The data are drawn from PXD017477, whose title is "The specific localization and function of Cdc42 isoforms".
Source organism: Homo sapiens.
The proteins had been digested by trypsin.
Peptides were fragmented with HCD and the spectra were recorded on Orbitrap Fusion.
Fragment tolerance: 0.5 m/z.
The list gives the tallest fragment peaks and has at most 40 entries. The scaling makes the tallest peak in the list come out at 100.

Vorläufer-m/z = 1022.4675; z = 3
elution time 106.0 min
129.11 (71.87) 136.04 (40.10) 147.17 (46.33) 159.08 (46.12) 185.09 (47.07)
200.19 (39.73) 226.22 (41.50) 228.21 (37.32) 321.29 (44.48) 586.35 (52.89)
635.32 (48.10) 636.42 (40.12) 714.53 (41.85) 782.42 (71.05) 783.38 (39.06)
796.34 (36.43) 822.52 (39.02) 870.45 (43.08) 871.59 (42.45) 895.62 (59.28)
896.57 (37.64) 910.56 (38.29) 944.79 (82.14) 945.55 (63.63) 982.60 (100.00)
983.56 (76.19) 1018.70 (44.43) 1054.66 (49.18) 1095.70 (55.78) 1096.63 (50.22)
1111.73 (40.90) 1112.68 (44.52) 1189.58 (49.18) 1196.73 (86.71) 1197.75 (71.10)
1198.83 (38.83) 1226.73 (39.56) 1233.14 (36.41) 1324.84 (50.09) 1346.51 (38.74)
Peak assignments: [(147.17, "y1"), (321.29, "y3"), (635.32, "y6"), (782.42, "y7"), (895.62, "y8"), (982.60, "y9"), (1095.70, "y10"), (1196.73, "y11"), (1324.84, "y12"), (783.38, "y7+i"), (896.57, "y8+i"), (983.56, "y9+i"), (1197.75, "y11+i")]
Matches:
#1 FMGDEGSVDDTSSDAGGIQTLSLFNSLSSK, 0.90
Calculated mass: 3064.3819 Da; Matched intensity: 39%; Bonds covered: 9 of 29; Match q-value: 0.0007; Protein match: Germinal-center associated nuclear protein (MCM3AP, O60318); Order taken from the database: F1-I18, N25-L27